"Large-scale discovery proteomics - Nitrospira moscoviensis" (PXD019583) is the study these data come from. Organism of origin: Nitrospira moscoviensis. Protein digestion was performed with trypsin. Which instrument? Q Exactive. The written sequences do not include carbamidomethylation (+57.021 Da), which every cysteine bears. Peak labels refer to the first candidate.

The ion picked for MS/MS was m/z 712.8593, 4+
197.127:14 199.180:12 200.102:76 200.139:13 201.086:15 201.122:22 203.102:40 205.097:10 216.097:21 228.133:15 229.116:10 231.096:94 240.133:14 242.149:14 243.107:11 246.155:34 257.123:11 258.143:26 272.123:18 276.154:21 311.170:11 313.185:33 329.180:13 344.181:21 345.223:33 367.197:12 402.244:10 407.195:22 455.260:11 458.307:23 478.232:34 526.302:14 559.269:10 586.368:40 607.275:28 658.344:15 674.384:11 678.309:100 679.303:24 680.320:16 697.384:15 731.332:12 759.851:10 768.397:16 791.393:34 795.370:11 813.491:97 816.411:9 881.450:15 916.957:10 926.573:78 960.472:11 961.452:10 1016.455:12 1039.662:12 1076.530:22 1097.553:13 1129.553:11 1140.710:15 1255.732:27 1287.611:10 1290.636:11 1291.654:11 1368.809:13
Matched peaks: 276.154 -> y2 | 407.195 -> y3 | 478.232 -> y4 | 607.275 -> y5 | 678.309 -> y6 | 791.393 -> y7 | 1076.530 -> y10 | 1290.636 -> y12 | 881.450 -> y16^2 | 916.957 -> y17^2 | 960.472 -> y18^2 | 231.096 -> b2 | 344.181 -> b3 | 559.269 -> b5 | 658.344 -> b6 | 816.411 -> b8 | 258.143 -> y2-18 | 203.102 -> a2 | 272.123 -> int AEA | 311.170 -> int ISQ-18 | 329.180 -> int ISQ
Sequence: TEISQVGTISANNDKTIGDLIAEAMEK
Conf.: confident, 99%
Modified residues: none
Precursor error: -3.2 ppm
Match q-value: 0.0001
Species: Nitrospira moscoviensis
Measured neutral mass: 2847.408 Da
Order not fixed by the main ion series: T1-E2, S4-Q5, G7-T8, N12-K15, T16-I17, G18-L20, E26-K27
Looks chimeric with: AQLAAAGNALDTLLVQQIVAR [z=3] - 200.102 -> b2 | 246.155 -> y2 | 313.185 -> b3 | 345.223 -> y3 | 455.260 -> b5 | 458.307 -> y4 | 586.368 -> y5 | 768.397 -> b9 | 813.491 -> y7 | 926.573 -> y8 | 1039.662 -> y9 | 1097.553 -> b12 | 1140.710 -> y10 | 1255.732 -> y11 | 1368.809 -> y12